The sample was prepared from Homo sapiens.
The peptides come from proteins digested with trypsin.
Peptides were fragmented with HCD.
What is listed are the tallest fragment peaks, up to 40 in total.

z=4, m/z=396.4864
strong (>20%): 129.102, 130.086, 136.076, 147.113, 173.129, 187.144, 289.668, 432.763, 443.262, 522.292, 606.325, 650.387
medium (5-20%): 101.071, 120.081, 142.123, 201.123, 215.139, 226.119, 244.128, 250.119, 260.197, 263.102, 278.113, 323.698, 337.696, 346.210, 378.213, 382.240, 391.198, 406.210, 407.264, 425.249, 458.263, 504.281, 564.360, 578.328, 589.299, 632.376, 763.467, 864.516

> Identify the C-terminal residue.
K (lysine).

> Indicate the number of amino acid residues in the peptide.
Residue count: 13.

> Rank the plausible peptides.
SLKNYITIKDFLK
Match probability: 99%

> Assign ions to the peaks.
mz,ion
120.081,F immonium
129.102,y1-H2O+
130.086,y1-NH3+
136.076,Y immonium
147.113,y1+
173.129,a2+
187.144,int IT-CO
201.123,b2+
215.139,int IT
244.128,int KD
250.119,int NY-CO
260.197,y2+
263.102,int DF
278.113,int NY
382.240,y6++
391.198,int NYI
406.210,int KNY
407.264,y3+
425.249,b4-H2O+
432.763,y7++
443.262,b4+
458.263,int TIKD
504.281,y4-H2O+
522.292,y4+
578.328,a5+
589.299,b5-NH3+
606.325,b5+
632.376,y5-H2O+
650.387,y5+
763.467,y6+
864.516,y7+